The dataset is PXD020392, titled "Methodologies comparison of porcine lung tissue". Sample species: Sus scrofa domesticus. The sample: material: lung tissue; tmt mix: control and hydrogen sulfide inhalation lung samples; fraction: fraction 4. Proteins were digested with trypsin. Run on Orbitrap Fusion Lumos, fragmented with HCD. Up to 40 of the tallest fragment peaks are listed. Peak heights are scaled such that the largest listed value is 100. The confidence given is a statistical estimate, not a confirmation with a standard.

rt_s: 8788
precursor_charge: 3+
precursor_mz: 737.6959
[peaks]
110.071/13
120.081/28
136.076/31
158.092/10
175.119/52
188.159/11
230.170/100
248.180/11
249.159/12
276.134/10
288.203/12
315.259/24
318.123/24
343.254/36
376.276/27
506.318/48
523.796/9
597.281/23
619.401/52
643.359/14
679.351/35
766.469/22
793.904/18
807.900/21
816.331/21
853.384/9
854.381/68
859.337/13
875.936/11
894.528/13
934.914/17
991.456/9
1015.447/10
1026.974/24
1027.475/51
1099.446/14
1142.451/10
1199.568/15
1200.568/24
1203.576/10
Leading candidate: (+229.16)-LYIFQASPADAGEYVC(+57.02)R and a sodium ion in place of a proton (+21.982 Da), position not fixed by the fragments
Match confidence: 90%
Measured neutral mass: 2210.066 Da
Interpreted peaks: 175.119 y1, 597.281 y4, 854.381 y7, 853.384 y15²⁺, 934.914 y16²⁺, 343.254 b1, 506.318 b2, 619.401 b3, 766.469 b4, 894.528 b5, 158.092 y1-NH3, 318.123 y2-NH3, 1142.451 y10-NH3, 315.259 a1, 276.134 FQ internal, 120.081 imm. F, 136.076 imm. Y, 230.170 tag ion